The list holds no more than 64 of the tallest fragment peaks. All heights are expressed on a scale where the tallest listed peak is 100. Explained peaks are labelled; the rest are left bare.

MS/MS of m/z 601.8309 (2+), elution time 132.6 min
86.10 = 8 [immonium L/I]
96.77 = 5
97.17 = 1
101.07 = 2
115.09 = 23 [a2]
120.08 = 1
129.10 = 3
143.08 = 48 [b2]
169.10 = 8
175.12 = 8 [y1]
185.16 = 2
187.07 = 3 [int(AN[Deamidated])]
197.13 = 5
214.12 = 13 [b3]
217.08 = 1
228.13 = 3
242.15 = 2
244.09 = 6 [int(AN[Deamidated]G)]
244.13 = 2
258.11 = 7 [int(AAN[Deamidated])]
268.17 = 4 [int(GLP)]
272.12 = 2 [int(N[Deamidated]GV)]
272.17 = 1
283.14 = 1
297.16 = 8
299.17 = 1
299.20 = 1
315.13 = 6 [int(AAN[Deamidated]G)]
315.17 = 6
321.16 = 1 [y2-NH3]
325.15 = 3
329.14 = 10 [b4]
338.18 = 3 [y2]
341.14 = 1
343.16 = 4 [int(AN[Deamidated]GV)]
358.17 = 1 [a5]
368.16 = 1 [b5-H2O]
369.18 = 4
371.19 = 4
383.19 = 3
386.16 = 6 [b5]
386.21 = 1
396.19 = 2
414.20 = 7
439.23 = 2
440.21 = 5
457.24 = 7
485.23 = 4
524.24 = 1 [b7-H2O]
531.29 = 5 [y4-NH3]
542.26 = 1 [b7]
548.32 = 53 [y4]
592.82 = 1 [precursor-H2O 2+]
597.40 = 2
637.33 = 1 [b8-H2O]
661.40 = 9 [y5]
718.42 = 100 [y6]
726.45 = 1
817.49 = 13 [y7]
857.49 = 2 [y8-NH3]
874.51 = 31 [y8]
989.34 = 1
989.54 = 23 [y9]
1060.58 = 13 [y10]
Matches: {"AAAN[Deamidated]GVGLPLYR": 0.99}
Modified residues: deamidation on N4 | Calculated mass: 1201.6455 Da | Error: +1.4 ppm | Order not shown by the fragments: P9-L10

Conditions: Proteins were subjected to digestion with trypsin. The fragmentation method was HCD, and the measurements were made on Q Exactive.